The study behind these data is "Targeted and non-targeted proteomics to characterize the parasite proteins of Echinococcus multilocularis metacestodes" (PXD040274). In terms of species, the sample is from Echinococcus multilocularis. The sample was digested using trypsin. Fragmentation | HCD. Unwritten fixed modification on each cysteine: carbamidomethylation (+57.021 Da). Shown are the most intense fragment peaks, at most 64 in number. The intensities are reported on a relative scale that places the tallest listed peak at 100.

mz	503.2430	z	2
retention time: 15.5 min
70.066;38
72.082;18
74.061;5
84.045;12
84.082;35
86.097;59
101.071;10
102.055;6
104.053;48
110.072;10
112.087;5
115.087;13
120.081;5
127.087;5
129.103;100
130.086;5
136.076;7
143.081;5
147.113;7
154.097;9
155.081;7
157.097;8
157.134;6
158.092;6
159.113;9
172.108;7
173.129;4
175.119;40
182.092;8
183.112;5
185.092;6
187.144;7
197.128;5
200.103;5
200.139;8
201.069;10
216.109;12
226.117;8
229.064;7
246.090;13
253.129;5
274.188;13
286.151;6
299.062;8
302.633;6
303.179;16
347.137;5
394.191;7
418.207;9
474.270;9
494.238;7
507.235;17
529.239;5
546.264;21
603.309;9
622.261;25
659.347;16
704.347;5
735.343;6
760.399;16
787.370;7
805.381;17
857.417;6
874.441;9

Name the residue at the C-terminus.
Arginine, i.e. R.

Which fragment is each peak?
- 175.119: y(1)+ +R
- 418.207: y(3)+ +NE
- 546.264: y(4)+ +Q
- 659.347: y(5)+ +L
- 760.399: y(6)+ +T
- 874.441: y(7)+ +N
- 246.090: b(2)+ +MN
- 347.137: b(3)+ +T
- 158.092: y(1)-NH3+
- 286.151: y(2)-H2O+
- 529.239: y(4)-NH3+
- 857.417: y(7)-NH3+
- 229.064: b(2)-NH3+
- 494.238: p-H2O++
- 74.061: immonium T
- 84.045: immonium E-H2O
- 86.097: immonium L/I
- 101.071: immonium Q
- 102.055: immonium E
- 104.053: immonium M
- 112.087: immonium R-NH3

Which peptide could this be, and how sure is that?
MNTLQNER
Reliability: 0.99

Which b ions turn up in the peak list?
b2 and b3.